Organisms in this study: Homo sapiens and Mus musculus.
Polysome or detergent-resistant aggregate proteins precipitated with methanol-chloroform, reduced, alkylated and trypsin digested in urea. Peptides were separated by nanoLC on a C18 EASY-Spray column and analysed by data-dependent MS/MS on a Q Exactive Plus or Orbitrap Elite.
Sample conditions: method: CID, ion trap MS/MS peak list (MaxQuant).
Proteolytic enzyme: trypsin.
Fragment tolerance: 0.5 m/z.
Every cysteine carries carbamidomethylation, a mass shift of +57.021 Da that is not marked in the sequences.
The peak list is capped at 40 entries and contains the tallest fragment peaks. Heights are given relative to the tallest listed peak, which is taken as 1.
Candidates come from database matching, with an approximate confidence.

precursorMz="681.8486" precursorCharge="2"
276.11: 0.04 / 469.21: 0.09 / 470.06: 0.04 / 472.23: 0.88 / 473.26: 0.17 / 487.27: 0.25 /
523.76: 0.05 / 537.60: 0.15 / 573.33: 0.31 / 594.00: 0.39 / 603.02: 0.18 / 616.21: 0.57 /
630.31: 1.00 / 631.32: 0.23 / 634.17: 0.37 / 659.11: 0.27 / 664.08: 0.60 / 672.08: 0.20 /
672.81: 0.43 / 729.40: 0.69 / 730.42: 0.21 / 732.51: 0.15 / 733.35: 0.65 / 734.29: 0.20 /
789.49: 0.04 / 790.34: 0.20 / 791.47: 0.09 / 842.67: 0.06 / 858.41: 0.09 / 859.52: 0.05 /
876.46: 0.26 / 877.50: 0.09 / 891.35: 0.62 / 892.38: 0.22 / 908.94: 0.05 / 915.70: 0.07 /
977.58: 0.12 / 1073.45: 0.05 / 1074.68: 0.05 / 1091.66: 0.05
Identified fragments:
m/z 276.11: y2
m/z 472.23: y4
m/z 573.33: y5
m/z 630.31: y6
m/z 729.40: y7
m/z 876.46: y8
m/z 977.58: y9
m/z 1091.66: y10
m/z 603.02: y11++
m/z 487.27: b4
m/z 634.17: b5
m/z 733.35: b6
m/z 790.34: b7
m/z 891.35: b8
m/z 858.41: y8-H2O
m/z 1073.45: y10-H2O
m/z 469.21: b4-H2O
m/z 616.21: b5-H2O
m/z 672.81: precursor-H2O++
m/z 473.26: y4 isotope
m/z 631.32: y6 isotope
m/z 730.42: y7 isotope
m/z 734.29: b6 isotope
m/z 791.47: b7 isotope
m/z 877.50: y8 isotope
m/z 892.38: b8 isotope
Best hit: [+43.0058]-DINTFVGTPVEK (0.90)
Elemental formula: C60H95N15O21
Calculated monoisotopic mass: 1361.6827 Da
Precursor mass error: -0.0 ppm
Matched intensity: 79%
Bond coverage: 9 of 11
Measured neutral mass: 1361.683 Da
Residues the ladder does not order: P9-V10, E11-K12